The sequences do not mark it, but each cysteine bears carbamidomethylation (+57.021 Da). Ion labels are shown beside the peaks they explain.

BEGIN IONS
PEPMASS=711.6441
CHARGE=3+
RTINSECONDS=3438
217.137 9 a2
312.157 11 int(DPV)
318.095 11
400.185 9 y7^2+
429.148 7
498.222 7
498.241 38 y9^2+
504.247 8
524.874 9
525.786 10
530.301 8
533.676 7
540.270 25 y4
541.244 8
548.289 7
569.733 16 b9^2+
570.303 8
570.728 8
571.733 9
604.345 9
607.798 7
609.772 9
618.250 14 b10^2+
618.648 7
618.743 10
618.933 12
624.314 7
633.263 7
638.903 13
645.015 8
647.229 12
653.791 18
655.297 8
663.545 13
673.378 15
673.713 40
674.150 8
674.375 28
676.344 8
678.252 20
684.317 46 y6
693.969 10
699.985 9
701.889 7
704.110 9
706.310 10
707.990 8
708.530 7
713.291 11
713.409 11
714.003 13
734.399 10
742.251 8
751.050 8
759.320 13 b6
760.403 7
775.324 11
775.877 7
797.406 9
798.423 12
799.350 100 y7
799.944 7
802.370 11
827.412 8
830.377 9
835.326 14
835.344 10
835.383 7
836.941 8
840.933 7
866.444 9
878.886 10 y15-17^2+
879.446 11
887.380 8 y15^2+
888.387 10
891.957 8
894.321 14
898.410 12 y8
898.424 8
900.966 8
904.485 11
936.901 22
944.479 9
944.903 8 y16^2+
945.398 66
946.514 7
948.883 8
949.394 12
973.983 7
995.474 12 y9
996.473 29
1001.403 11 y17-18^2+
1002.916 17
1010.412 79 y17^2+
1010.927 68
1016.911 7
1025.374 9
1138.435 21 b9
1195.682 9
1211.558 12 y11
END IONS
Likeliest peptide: LMDDFHYTDPVDGSYTEK (confidence 99%)
Modified residues: none; Formula: C94H133N21O34S; Calculated monoisotopic mass: 2131.9045 Da; Error: +2.8 ppm; Precursor neutral mass: 2131.910 Da; Specificity: one end was not made by the enzyme; Residues whose order the peaks leave open: D4-H6, T8-D9, G13-S14, Y15-K18

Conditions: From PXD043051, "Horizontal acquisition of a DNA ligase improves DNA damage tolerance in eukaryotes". The analysed material came from Adineta vaga. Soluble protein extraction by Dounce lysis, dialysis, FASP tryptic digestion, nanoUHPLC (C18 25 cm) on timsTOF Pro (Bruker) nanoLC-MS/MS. Conditions of this sample: material: whole animal soluble protein extract. Cleaved with trypsin. The instrument used was timsTOF Pro.